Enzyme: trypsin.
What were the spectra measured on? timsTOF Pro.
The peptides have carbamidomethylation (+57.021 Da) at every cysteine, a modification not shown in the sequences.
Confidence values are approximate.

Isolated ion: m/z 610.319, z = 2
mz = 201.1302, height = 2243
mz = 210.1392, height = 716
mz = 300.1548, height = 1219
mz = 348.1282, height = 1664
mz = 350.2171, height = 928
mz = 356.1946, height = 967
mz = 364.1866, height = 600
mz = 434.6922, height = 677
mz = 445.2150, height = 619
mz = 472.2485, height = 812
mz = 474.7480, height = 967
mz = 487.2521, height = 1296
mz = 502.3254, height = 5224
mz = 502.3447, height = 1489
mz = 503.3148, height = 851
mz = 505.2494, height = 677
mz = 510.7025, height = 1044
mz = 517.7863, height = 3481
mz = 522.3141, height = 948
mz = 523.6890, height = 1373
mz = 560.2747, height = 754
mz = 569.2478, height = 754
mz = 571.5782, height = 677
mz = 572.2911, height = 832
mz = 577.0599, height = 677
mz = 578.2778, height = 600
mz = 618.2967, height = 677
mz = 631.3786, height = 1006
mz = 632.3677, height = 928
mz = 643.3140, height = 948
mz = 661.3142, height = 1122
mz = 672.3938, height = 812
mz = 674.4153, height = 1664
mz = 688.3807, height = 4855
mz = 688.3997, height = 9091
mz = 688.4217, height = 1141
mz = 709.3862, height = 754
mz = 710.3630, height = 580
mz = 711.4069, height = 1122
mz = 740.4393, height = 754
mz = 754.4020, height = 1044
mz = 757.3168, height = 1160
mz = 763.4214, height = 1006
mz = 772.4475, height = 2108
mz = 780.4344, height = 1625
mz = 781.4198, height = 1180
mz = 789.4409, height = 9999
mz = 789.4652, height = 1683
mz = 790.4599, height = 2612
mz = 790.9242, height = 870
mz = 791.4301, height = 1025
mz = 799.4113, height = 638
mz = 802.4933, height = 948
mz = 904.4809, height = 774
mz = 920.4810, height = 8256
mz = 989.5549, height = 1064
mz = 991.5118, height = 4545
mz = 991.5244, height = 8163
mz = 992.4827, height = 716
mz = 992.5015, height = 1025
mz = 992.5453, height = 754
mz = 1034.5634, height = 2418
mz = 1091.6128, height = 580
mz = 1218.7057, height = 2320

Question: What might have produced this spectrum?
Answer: DIAMTGEITLR
Reliability: 99%

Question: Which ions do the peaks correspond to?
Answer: 300.1548 b3 | 487.2521 y9-H2O(2+) | 502.3254 y4 | 631.3786 y5 | 688.3997 y6 | 789.4409 y7 | 920.4810 y8 | 991.5244 y9

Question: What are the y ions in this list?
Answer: y4, y5, y6, y7, y8 and y9.

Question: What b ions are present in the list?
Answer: b3.

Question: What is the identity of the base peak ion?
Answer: You are looking at y7 at m/z 789.4409, which corresponds to the last 7 residues (TGEITLR), charge 1+.

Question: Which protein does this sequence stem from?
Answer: Lon protease (lon, P0CAW0), residues 695 to 705.